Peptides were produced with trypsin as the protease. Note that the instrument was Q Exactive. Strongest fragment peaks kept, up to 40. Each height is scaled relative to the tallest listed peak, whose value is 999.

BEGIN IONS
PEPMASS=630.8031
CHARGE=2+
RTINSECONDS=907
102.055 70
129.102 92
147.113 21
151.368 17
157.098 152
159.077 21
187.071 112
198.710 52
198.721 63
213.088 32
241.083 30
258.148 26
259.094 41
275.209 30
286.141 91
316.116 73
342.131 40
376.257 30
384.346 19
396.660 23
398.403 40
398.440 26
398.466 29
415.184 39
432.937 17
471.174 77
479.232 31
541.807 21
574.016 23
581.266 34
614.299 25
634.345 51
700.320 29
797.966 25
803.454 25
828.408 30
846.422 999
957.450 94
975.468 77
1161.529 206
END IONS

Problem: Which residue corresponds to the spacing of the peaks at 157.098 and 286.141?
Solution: Subtraction gives 129.043, which matches the residue mass of glutamate (E) (129.043).

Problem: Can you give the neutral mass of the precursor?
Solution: Subtract 1.00728 from the m/z and multiply the result by 2: 1259.592 Da.

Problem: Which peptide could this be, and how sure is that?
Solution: VGEEPN[Deamidated]EETKK
Estimated confidence: high

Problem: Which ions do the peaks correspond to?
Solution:
y1 +K 147.11
y2 +K 275.21
y3 +T 376.26
y5 +EE 634.35
y7 +PN[Deamidated] 846.42
y8 +E 975.47
y10 +GE 1161.53
y10 2+ 581.27
b2 +VG 157.10
b3 +E 286.14
b4 +E 415.18
y7-H2O 828.41
y8-H2O 957.45
y8-H2O 2+ 479.23
a2 129.10
a3 258.15
int(GE-CO) 159.08
int(GE) 187.07
int(PN[Deamidated]) 213.09
int(EE-H2O) 241.08
int(EE) 259.09
int(GEE) 316.12
int(EPN[Deamidated]) 342.13
int(EEPN[Deamidated]) 471.17
int(PN[Deamidated]EETK) 700.32
imm. E 102.06